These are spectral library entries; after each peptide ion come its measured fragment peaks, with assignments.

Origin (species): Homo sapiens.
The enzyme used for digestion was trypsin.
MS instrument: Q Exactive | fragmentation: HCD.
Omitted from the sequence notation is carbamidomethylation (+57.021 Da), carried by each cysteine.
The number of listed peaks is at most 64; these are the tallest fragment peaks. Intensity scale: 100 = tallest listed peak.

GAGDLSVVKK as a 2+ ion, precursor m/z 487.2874
70.067 20
72.082 22 immonium V
74.061 12
84.046 15
84.082 33 immonium K-NH3
86.098 63 immonium L/I
87.056 6
88.040 4 immonium D
101.072 100 a2
102.056 10
110.072 19
120.081 15
127.051 4
129.066 68 b2
129.103 59 y1-H2O
130.086 18 y1-NH3
131.082 6
136.076 9
141.066 11
141.102 5
147.113 27 y1
158.093 4 a3
159.077 7
167.093 4
169.097 3 int. SV-H2O
169.134 3
171.076 5
173.056 4 int. GD
175.119 15
177.102 3
183.114 6 int. LS-H2O
186.088 14 b3
186.124 16
187.108 3 int. SV
197.129 4
199.108 3
201.123 8 int. LS
228.170 10 int. VK
244.093 8 int. AGD
257.162 4
257.196 6 y2-H2O
272.169 4
275.208 23 y2
276.166 4
282.181 5
286.140 3 int. GDL
301.114 15 b4
329.183 3
337.235 7 y6^2
374.277 11 y3
386.205 5 a5
394.748 4 y7^2
414.197 3 b5
423.258 21 y8^2
458.777 9 y9^2
469.770 6
473.345 8 y4
478.268 3
519.254 4
560.377 27 y5
673.460 14 y6
760.402 3
788.486 4 y7
845.506 13 y8
Confidence: secure

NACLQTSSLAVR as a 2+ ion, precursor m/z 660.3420
101.072 27 immonium Q
110.072 12
113.072 11
115.051 6
115.087 5
116.017 5
120.081 31
129.066 5
129.103 23
130.065 8
130.087 9
131.082 5
133.043 100 immonium C(cam)
136.076 14
141.066 23
144.082 7
147.113 9
149.024 6
157.061 5
158.093 56 a2
159.092 14
161.038 6
167.093 5
169.061 5 b2-NH3
175.119 38 y1
183.113 14
186.088 45 b2
202.082 6
203.115 6
207.113 5
212.104 4
220.072 7
226.119 5
229.100 5
232.075 13 int. AC
237.099 11
238.082 7
242.150 6 int. LQ
246.127 47 int. CL-CO
254.149 6
255.109 50
274.122 21 int. CL
274.187 13 y2
328.107 5 b3-H2O
329.091 18 b3-NH3
339.167 5
345.224 18 y3
346.118 88 b3
368.193 20
402.180 11 int. CLQ
422.243 6
458.309 9 y4
459.202 7 b4
545.345 20 y5
558.799 8 y10-H2O^2
567.798 5 y10^2
632.373 51 y6
733.420 97 y7
843.469 18 y8-H2O
844.457 18 y8-NH3
861.479 99 y8
956.542 4
974.563 64 y9
1134.596 23 y10
Confidence: secure